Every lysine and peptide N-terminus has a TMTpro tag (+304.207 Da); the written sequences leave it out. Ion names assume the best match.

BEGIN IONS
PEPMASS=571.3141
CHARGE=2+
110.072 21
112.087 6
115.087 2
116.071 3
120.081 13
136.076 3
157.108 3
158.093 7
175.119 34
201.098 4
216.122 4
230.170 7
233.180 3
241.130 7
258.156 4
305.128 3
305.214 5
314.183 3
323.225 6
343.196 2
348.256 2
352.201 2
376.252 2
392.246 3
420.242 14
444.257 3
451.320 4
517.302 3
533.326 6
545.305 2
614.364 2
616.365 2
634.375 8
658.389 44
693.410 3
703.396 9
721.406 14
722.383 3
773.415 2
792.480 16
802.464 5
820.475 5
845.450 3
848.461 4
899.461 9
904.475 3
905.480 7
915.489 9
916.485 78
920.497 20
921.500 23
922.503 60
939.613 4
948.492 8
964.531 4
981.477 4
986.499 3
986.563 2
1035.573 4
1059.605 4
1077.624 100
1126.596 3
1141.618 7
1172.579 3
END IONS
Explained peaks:
y1	175.119
y6	722.383
b1	420.242
b2	533.326
b3	634.375
b4	721.406
b5	820.475
y1-H2O	157.108
y1-NH3	158.093
y2-CH4SO	258.156
y2-NH3	305.128
y4-CH4SO	444.257
y5-CH4SO	545.305
y6-CH4SO	658.389
b3-H2O	616.365
b4-H2O	703.396
b5-H2O	802.464
a1	392.246
a4	693.410
a5	792.480
precursor	1141.618
R-NH3 immonium	112.087
tag ion	305.214
Proposed sequence: DLTSVM(ox)R
Confidence in the match: 99%
Monoisotopic mass: 1140.6133 Da | Backbone bonds with an ion: 6 of 6 | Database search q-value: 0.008 | Source protein: Spectrin beta chain, non-erythrocytic 1 (SPTBN1, Q01082) | Protein's organism: Homo sapiens | Precursor neutral mass: 1140.614 Da | Order not shown by the fragments: none

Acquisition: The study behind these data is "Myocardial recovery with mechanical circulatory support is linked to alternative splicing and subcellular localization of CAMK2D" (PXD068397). Organism of origin: Homo sapiens. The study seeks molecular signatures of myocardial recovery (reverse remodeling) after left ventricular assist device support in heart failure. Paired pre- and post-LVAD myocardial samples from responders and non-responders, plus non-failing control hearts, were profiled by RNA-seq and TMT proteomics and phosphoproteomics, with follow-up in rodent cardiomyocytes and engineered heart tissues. Heart tissue reduced/alkylated (TCEP, chloroacetamide), SP3 Lys-C/trypsin digestion, TiO2 then Fe-NTA phosphopeptide enrichment, TMTpro labelling, high-pH reversed-phase fractionation into 12 fractions, nanoLC C18 on Q Exactive HF-X, DDA top15 HCD. The digestion used trypsin. Which instrument? Q Exactive HF-X. Fragments with a clear isotope pattern were recalculated as singly charged ions.